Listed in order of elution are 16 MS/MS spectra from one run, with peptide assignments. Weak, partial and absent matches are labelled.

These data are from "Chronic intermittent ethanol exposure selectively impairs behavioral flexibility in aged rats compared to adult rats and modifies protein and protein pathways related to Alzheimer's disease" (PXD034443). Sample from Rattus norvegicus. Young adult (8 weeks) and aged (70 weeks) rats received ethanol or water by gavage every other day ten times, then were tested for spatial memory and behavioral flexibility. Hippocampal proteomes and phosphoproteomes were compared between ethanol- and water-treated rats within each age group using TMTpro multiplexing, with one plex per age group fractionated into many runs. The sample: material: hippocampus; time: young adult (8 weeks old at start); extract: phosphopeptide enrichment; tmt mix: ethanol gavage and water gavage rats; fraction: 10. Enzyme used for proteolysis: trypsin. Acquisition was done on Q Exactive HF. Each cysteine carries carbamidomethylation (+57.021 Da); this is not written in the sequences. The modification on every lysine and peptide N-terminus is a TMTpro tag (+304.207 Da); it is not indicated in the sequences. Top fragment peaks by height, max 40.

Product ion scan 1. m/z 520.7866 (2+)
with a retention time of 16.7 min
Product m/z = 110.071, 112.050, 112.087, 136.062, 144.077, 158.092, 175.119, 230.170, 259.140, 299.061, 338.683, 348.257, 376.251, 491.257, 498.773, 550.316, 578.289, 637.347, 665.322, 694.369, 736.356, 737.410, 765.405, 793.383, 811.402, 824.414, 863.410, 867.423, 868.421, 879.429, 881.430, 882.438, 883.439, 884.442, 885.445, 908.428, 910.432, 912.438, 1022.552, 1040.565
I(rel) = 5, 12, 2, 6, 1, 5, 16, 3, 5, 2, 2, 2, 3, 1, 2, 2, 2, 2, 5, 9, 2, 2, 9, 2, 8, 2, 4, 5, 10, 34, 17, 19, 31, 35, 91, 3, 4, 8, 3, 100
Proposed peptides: {"ASSSGATR": "90%"}
Mods: only the fixed ones
Precursor mass error: +0.4 ppm
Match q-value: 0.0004
Matched peaks: [(112.09, "R-NH3 immonium"), (158.09, "y1-NH3"), (175.12, "y1"), (259.14, "y2-NH3"), (348.26, "a1"), (376.25, "b1"), (491.26, "y5"), (550.32, "b3"), (578.29, "y6"), (637.35, "b4"), (665.32, "y7"), (694.37, "b5"), (737.41, "a6"), (765.41, "b6"), (1040.57, "prec")]

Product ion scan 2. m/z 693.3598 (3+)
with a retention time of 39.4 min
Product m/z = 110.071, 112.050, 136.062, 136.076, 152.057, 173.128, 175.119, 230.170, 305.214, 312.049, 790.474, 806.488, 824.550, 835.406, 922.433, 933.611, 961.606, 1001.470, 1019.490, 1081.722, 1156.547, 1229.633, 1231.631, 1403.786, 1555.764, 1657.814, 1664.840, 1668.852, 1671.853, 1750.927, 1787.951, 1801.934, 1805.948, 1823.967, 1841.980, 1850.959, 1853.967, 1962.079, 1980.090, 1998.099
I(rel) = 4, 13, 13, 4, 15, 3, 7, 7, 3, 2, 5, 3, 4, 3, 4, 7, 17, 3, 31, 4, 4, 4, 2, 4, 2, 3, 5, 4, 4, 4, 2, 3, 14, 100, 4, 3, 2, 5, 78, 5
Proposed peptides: {"SKHPSGSNVS(ph)FSR": "55%", "SKHPSGSNVSFS(ph)R": "35%", "SKHPSGS(ph)NVSFSR": "5%"}
Matched peaks (first sequence): [(110.07, "H immonium"), (175.12, "y1"), (305.21, "whole tag"), (824.55, "b2"), (835.41, "y8-H3PO4"), (922.43, "y9-H3PO4"), (933.61, "a3"), (961.61, "b3"), (1019.49, "y10-H3PO4"), (1156.55, "y11-H3PO4"), (1403.79, "b8"), (1805.95, "b12-H3PO4")]

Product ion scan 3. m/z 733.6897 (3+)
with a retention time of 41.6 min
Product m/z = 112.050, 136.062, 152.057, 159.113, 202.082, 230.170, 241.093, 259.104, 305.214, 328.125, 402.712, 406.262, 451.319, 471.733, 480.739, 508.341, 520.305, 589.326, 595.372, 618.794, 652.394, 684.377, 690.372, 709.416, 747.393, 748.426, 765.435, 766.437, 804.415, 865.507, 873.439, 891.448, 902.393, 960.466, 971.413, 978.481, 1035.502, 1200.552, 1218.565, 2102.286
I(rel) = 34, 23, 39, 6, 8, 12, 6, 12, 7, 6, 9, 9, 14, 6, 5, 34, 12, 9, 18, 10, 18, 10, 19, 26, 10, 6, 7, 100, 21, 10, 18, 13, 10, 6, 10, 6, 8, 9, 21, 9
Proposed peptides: {"TNS(ph)TGGSSGNSVGGGSGK": "80%", "TNST(ph)GGSSGNSVGGGSGK": "15%"}
Source protein: ELKS/Rab6-interacting/CAST family member 1 (Erc1, Q811U3)
Protein's organism: Rattus norvegicus
Matched peaks (first sequence): [(202.08, "internal NS"), (241.09, "internal SGN-H2O"), (259.10, "internal SGN"), (305.21, "whole tag"), (406.26, "b1"), (451.32, "y1"), (508.34, "y2"), (520.31, "b2"), (589.33, "b3-H3PO4"), (595.37, "y3"), (652.39, "y4"), (690.37, "b4-H3PO4"), (709.42, "y5"), (747.39, "b5-H3PO4"), (748.43, "y6-H2O"), (766.44, "y6"), (804.42, "b6-H3PO4"), (865.51, "y7"), (891.45, "b7-H3PO4"), (902.39, "b6"), (971.41, "b7-H2O"), (978.48, "b8-H3PO4"), (1035.50, "b9-H3PO4")]

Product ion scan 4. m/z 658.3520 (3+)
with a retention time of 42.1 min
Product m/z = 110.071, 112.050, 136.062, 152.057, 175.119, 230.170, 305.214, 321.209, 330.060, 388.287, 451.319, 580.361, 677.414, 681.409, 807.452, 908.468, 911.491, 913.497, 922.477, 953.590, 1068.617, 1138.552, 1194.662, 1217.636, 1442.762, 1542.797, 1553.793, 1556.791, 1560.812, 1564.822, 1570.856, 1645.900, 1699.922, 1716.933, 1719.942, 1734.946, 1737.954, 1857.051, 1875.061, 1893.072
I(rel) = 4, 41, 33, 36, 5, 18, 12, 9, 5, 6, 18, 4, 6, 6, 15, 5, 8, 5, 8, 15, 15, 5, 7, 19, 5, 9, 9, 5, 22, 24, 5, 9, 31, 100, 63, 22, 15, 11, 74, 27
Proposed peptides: {"KTDDGS(ph)TEK": "90%"}
Mods: phosphorylation on S6
Precursor mass error: +0.3 ppm
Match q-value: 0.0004
Source protein: Scaffold attachment factor B1 (Safb, O88453)
Protein's organism: Rattus norvegicus
Matched peaks: [(305.21, "whole tag"), (451.32, "y1"), (580.36, "y2"), (681.41, "y3"), (807.45, "y5-H3PO4"), (922.48, "y6-H3PO4"), (953.59, "b3"), (1068.62, "b4"), (1138.55, "y8-H3PO4"), (1194.66, "b6-H3PO4")]

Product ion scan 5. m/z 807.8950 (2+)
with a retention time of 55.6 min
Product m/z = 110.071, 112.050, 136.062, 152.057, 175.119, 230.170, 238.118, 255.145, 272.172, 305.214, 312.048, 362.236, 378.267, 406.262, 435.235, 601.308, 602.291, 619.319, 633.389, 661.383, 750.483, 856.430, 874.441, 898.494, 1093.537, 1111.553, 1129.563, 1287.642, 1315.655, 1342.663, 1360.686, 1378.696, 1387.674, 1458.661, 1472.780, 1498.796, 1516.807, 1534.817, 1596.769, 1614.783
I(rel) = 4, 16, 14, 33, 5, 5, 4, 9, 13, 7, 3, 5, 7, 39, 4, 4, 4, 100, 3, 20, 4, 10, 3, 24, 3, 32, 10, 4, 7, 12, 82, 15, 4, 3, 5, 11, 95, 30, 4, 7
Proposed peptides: {"TPGTPGT(ph)PSYPR": "95%"}
Mods: phosphorylation on T7
Precursor mass error: -1.3 ppm
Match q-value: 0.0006
Source protein: Microtubule-associated protein 2 (Map2, P15146)
Protein's organism: Rattus norvegicus
Matched peaks: [(175.12, "y1"), (255.15, "y2-NH3"), (272.17, "y2"), (305.21, "whole tag"), (378.27, "a1"), (406.26, "b1"), (435.24, "y3"), (601.31, "y5-H2O"), (602.29, "y5-NH3"), (619.32, "y5"), (633.39, "a4"), (661.38, "b4"), (856.43, "y8-H3PO4"), (898.49, "b7-H3PO4"), (1111.55, "y11-H3PO4"), (1614.78, "prec")]

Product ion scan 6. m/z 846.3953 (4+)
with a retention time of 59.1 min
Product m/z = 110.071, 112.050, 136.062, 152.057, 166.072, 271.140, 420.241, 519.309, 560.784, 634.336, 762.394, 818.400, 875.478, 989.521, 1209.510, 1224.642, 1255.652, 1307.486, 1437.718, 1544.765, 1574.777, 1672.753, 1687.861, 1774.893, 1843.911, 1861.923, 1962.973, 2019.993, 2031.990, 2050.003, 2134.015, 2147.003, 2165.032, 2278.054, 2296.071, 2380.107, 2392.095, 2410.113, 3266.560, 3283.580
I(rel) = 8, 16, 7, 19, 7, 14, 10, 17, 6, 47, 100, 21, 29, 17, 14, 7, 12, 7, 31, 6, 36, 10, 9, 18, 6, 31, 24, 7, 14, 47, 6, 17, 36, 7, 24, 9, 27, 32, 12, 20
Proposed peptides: {"DVDQINMDSTSSLHGSS(ph)LHRPSTEQTR": "50%", "DVDQINMDSTSSLHGS(ph)SLHRPSTEQTR": "45%"}
Source protein: Family with sequence similarity 131, member B (Fam131b, F8WFH6)
Protein's organism: Rattus norvegicus
Matched peaks (first sequence): [(110.07, "H immonium"), (420.24, "b1"), (519.31, "b2"), (634.34, "b3"), (762.39, "b4"), (818.40, "y7"), (875.48, "b5"), (989.52, "b6"), (1224.64, "y10"), (1437.72, "y13-H3PO4"), (1574.78, "y14-H3PO4"), (1672.75, "y14"), (1687.86, "y15-H3PO4"), (1774.89, "y16-H3PO4"), (1861.92, "y17-H3PO4"), (1962.97, "y18-H3PO4"), (2050.00, "y19-H3PO4"), (2165.03, "y20-H3PO4"), (2296.07, "y21-H3PO4"), (2410.11, "y22-H3PO4")]

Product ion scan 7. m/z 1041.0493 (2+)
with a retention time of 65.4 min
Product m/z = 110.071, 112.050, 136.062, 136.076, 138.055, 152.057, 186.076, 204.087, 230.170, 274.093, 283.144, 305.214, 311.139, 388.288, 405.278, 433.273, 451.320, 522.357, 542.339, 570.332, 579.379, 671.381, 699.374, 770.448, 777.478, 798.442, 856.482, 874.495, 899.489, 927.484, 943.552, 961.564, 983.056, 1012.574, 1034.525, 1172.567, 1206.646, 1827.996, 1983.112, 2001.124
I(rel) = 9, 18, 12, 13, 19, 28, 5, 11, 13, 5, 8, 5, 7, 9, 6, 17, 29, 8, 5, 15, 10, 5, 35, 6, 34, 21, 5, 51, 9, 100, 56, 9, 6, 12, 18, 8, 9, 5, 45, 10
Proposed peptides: {"QHEVEIPS(ph)PTQK": "99%"}
Mods: phosphorylation on S8
Precursor mass error: -0.5 ppm
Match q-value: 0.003
Matched peaks: [(110.07, "H immonium"), (305.21, "whole tag"), (405.28, "a1"), (433.27, "b1"), (451.32, "y1"), (542.34, "a2"), (570.33, "b2"), (579.38, "y2"), (671.38, "a3"), (699.37, "b3"), (770.45, "a4"), (777.48, "y4"), (798.44, "b4"), (899.49, "a5"), (927.48, "b5"), (943.55, "y6-H3PO4"), (1206.65, "b8-H3PO4")]

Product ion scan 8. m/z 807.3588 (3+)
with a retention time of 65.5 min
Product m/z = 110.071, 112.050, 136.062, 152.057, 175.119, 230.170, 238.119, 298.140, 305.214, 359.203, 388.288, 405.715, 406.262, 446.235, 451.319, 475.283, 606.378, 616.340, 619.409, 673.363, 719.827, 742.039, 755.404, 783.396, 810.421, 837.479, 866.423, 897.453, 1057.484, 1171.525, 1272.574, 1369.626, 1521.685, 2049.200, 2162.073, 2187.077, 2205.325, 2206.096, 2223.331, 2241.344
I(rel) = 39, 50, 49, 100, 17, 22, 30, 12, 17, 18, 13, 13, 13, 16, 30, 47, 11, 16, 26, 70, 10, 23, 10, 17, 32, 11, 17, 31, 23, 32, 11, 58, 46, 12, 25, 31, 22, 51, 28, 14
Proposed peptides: {"TS(ph)PLTS(ph)PTNCSHGGLSPSR": "98%"}
Mods: phosphorylation on S2 and phosphorylation on S6
Precursor mass error: -0.8 ppm
Source protein: Cytoplasmic linker associated protein 1 (Clasp1, F1LNQ9)
Protein's organism: Rattus norvegicus
Matched peaks: [(110.07, "H immonium"), (175.12, "y1"), (305.21, "whole tag"), (359.20, "y3"), (405.72, "y8^2+"), (406.26, "b1"), (446.24, "y4"), (475.28, "b2-H3PO4"), (616.34, "y6"), (673.36, "y7"), (719.83, "y14-H3PO4^2+"), (755.40, "a4"), (783.40, "b4"), (810.42, "y8"), (897.45, "y9"), (1057.48, "y10"), (1171.53, "y11"), (1272.57, "y12"), (1369.63, "y13")]

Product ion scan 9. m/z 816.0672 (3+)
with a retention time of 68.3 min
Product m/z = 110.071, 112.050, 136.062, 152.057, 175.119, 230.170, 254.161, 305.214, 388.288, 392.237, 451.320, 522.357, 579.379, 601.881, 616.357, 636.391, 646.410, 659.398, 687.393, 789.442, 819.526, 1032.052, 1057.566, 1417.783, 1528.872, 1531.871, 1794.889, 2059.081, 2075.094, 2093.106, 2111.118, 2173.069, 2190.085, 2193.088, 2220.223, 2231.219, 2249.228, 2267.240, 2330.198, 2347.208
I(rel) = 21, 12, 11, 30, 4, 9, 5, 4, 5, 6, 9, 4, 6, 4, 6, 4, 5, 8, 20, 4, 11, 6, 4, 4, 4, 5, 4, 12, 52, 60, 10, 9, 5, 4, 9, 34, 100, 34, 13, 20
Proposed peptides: {"SS(ph)SSSQES(ph)LNRPLSAK": "25%", "SSS(ph)SSQES(ph)LNRPLSAK": "20%", "S(ph)SSSSQES(ph)LNRPLSAK": "15%", "SSSSS(ph)QES(ph)LNRPLSAK": "10%"}
Matched peaks (first sequence): [(305.21, "whole tag"), (451.32, "y1"), (522.36, "y2"), (601.88, "y8^2+"), (636.39, "y9-H3PO4^2+"), (819.53, "y5"), (1528.87, "y11-H3PO4")]

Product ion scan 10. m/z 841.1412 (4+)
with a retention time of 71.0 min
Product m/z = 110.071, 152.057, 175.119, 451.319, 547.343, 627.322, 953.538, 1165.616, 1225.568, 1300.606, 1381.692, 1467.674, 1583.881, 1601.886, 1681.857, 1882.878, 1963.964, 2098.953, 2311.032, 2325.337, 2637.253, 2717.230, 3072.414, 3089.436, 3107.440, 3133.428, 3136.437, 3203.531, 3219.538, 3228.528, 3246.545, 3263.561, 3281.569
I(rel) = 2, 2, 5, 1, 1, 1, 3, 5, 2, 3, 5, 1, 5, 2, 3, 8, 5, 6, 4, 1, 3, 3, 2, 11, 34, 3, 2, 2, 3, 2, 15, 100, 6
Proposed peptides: {"LESYRPDTDLS(ph)REDTGCNLQHISDR": "90%"}
Mods: phosphorylation on S11
Precursor mass error: -0.3 ppm
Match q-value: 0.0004
Source protein: Cyclin Y (Ccny, A0A8I5ZU57)
Protein's organism: Rattus norvegicus
Matched peaks: [(110.07, "H immonium"), (175.12, "y1"), (547.34, "b2"), (627.32, "y5"), (953.54, "b5"), (1165.62, "b7"), (1300.61, "y11"), (1381.69, "b9"), (1882.88, "y16-H3PO4"), (1963.96, "b14-H3PO4"), (2098.95, "y18-H3PO4"), (2311.03, "y20-H3PO4"), (2637.25, "b20-H3PO4"), (2717.23, "b20-H2O"), (3072.41, "b23"), (3089.44, "b24-H3PO4")]

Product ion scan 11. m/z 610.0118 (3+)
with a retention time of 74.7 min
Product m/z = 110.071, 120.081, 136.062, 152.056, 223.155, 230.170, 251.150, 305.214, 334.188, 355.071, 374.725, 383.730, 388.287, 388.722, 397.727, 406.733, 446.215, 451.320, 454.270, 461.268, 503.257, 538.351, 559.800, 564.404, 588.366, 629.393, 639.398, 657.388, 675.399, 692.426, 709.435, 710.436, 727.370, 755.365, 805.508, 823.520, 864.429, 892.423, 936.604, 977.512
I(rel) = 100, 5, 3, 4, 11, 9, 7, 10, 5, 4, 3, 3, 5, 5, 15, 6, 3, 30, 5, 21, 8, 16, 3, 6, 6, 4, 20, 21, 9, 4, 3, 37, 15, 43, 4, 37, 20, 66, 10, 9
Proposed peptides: {"SS(ph)PVHIIATSK": "70%", "S(ph)SPVHIIATSK": "25%"}
Source protein: HMG box-containing protein 1 (Hbp1, Q62661)
Protein's organism: Rattus norvegicus
Matched peaks (first sequence): [(110.07, "H immonium"), (223.16, "internal HI-CO"), (251.15, "internal HI"), (305.21, "whole tag"), (334.19, "internal PVH"), (397.73, "b5-H3PO4^2+"), (451.32, "y1"), (454.27, "b6-H3PO4^2+"), (461.27, "b2-H3PO4"), (503.26, "b6^2+"), (538.35, "y2"), (559.80, "b7^2+"), (639.40, "y3"), (657.39, "b4-H3PO4"), (692.43, "y4-H2O"), (710.44, "y4"), (727.37, "a4"), (755.37, "b4"), (805.51, "y5-H2O"), (823.52, "y5"), (864.43, "a5"), (892.42, "b5"), (936.60, "y6")]

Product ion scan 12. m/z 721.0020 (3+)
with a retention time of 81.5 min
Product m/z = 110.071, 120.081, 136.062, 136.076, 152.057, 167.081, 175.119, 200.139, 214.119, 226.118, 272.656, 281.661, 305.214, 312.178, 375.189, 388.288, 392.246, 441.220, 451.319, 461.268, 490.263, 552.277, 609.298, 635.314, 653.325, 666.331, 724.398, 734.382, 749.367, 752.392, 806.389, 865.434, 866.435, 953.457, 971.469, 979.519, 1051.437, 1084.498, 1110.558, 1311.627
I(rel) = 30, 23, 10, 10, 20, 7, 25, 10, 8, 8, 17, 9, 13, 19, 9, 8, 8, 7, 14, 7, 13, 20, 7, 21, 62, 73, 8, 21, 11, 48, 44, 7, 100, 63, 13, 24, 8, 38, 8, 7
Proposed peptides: {"SCTVNIMFGT(ph)PQEHR": "99%"}
Mods: phosphorylation on T10
Precursor mass error: +1.1 ppm
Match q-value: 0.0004
Source protein: Nuclear receptor coactivator 5 (Ncoa5, A0A8I6AHM9)
Protein's organism: Rattus norvegicus
Matched peaks: [(110.07, "H immonium"), (120.08, "F immonium"), (175.12, "y1"), (214.12, "internal VN"), (226.12, "internal PQ"), (305.21, "whole tag"), (312.18, "y2"), (375.19, "y6-H3PO4^2+"), (392.25, "b1"), (441.22, "y3"), (552.28, "b2"), (635.31, "b3-H2O"), (653.33, "b3"), (666.33, "y5"), (724.40, "a4"), (734.38, "b4-H2O"), (749.37, "y6-H3PO4"), (752.39, "b4"), (806.39, "y7-H3PO4"), (866.44, "b5"), (953.46, "y8-H3PO4"), (979.52, "b6"), (1051.44, "y8"), (1084.50, "y9-H3PO4"), (1110.56, "b7"), (1311.63, "y11-H3PO4")]

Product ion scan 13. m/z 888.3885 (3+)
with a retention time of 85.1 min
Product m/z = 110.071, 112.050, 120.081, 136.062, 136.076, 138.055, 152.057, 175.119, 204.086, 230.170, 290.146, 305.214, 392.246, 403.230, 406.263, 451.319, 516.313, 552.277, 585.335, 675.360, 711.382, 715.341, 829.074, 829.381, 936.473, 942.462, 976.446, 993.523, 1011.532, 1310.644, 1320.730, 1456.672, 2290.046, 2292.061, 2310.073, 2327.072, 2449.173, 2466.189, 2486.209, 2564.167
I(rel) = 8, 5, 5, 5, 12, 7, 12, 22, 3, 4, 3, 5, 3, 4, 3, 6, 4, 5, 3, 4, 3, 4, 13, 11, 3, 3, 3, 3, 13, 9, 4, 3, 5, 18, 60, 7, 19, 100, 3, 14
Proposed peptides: {"SCYNLTNPSDSGRGS(ph)S(ph)LLDR": "35%", "SCYNLTNPSDS(ph)GRGSS(ph)LLDR": "35%", "SCYNLTNPSDS(ph)GRGS(ph)SLLDR": "10%"}
Source protein: Tetratricopeptide repeat protein 7B (Ttc7b, A0A8I6A7F1)
Protein's organism: Rattus norvegicus
Matched peaks (first sequence): [(136.08, "Y immonium"), (175.12, "y1"), (290.15, "y2"), (305.21, "whole tag"), (392.25, "b1"), (403.23, "y3"), (516.31, "y4"), (552.28, "b2"), (585.34, "y5-H3PO4"), (715.34, "b3"), (829.38, "b4"), (942.46, "b5"), (1456.67, "b10")]

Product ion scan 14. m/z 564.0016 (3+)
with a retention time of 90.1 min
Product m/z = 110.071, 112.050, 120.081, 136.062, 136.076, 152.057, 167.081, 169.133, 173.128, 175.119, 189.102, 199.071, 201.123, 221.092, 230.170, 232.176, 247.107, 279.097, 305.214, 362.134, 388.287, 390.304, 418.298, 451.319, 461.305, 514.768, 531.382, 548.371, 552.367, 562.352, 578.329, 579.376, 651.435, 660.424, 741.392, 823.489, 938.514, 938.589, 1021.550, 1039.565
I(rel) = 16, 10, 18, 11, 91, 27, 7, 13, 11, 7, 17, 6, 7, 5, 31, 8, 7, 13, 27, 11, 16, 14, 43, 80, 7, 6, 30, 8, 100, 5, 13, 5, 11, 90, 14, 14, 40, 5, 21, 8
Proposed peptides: {"LLEYDTVTK": "99%"}
Mods: only the fixed ones
Precursor mass error: -1.0 ppm
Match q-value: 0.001
Matched peaks: [(136.08, "Y immonium"), (173.13, "internal TV-CO"), (201.12, "internal TV"), (279.10, "internal YD"), (305.21, "whole tag"), (390.30, "a1"), (418.30, "b1"), (451.32, "y1"), (531.38, "b2"), (552.37, "y2"), (651.44, "y3"), (660.42, "b3"), (823.49, "b4"), (938.51, "b5"), (1021.55, "b6-H2O"), (1039.57, "b6")]

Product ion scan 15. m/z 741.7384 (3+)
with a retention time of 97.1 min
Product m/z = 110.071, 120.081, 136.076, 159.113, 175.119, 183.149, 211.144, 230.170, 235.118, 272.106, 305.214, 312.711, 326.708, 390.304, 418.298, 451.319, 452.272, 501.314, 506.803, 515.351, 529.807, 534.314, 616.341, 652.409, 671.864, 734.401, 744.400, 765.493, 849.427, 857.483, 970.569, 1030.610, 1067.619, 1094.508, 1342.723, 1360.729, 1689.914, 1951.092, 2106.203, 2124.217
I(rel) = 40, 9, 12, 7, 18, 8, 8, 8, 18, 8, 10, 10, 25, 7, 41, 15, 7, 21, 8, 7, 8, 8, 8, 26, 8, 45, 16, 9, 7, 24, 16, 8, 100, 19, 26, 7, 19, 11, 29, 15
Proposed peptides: {"LPHISS(ph)HPLLQDLAAAR": "55%", "LPHIS(ph)SHPLLQDLAAAR": "40%"}
Matched peaks (first sequence): [(110.07, "H immonium"), (175.12, "y1"), (183.15, "internal PL-CO"), (211.14, "internal PL"), (235.12, "internal PH"), (305.21, "whole tag"), (326.71, "b3^2+"), (390.30, "a1"), (418.30, "b1"), (501.31, "y5"), (515.35, "b2"), (529.81, "b7-H3PO4^2+"), (534.31, "y10^2+"), (616.34, "y6"), (652.41, "b3"), (744.40, "y7"), (765.49, "b4"), (857.48, "y8"), (970.57, "y9"), (1067.62, "y10"), (1360.73, "y13-H3PO4"), (1951.09, "b16-H3PO4")]

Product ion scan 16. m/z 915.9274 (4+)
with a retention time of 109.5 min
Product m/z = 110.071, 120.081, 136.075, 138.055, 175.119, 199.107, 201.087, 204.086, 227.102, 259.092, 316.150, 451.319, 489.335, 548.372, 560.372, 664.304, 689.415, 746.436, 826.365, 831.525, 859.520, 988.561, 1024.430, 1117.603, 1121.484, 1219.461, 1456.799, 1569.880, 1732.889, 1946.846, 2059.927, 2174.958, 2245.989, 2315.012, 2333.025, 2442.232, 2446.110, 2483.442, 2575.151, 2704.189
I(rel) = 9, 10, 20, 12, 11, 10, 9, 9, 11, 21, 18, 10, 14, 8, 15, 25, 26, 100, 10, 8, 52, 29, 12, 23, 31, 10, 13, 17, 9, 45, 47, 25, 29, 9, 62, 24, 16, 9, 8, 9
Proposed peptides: {"AIAEGIEELSADLPQREEGEPSSADFGSS(ph)ER": "50%", "AIAEGIEELSADLPQREEGEPSSADFGS(ph)SER": "45%"}
Source protein: Rho GTPase-activating protein 27 (Arhgap27, Q6TLK4)
Protein's organism: Rattus norvegicus
Matched peaks (first sequence): [(120.08, "F immonium"), (175.12, "y1"), (199.11, "internal EP-CO"), (201.09, "internal AE"), (227.10, "internal EP"), (259.09, "internal EE"), (489.34, "b2"), (560.37, "b3"), (664.30, "y6-H3PO4"), (689.42, "b4"), (746.44, "b5"), (831.53, "a6"), (859.52, "b6"), (988.56, "b7"), (1024.43, "y10-H3PO4"), (1117.60, "b8"), (1121.48, "y11-H3PO4"), (1219.46, "y11"), (1946.85, "y18-H3PO4"), (2059.93, "y19-H3PO4"), (2174.96, "y20-H3PO4"), (2245.99, "y21-H3PO4"), (2333.03, "y22-H3PO4"), (2442.23, "b20"), (2446.11, "y23-H3PO4"), (2575.15, "y24-H3PO4"), (2704.19, "y25-H3PO4")]